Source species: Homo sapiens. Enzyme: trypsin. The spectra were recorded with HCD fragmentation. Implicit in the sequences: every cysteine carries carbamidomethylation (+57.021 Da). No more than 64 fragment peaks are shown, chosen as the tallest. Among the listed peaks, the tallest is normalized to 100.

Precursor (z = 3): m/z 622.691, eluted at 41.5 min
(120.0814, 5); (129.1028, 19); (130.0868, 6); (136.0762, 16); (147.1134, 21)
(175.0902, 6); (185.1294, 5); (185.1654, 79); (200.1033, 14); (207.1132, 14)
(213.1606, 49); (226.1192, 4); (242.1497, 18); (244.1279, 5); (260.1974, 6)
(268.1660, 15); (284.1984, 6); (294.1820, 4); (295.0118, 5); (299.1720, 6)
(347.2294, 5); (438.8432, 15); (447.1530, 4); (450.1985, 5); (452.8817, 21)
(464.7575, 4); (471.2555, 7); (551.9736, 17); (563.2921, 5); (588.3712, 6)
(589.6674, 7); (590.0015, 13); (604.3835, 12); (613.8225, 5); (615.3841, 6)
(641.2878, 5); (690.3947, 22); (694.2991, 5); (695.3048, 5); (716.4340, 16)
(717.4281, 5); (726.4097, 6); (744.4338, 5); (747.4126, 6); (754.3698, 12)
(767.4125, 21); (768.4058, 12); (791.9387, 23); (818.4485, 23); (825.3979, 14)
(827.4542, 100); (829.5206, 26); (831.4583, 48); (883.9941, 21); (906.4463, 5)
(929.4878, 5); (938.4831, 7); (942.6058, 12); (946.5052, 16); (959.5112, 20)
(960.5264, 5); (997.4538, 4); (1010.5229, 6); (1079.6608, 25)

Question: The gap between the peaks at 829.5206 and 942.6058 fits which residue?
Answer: With a residue mass of 113.0841, leucine or isoleucine (L/I) matches the gap of 113.0852.

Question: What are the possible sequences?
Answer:
1. VLAMEDKHIIQLQSIK - 0.99

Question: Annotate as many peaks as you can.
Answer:
129.1028  y1-H2O
130.0868  y1-NH3
147.1134  y1
185.1294  internal LA
185.1654  a2
213.1606  b2
242.1497  internal IQ
244.1279  internal DK
260.1974  y2
284.1984  b3
347.2294  y3
447.1530  internal AMED
551.9736  y14+++
588.3712  y5
589.6674  y15+++
590.0015  y15+++ iso1
604.3835  y10++
716.4340  y6
726.4097  y12++
791.9387  y13++
818.4485  y14-H2O++
827.4542  y14++
829.5206  y7
883.9941  y15++
906.4463  b8-H2O
942.6058  y8
1079.6608  y9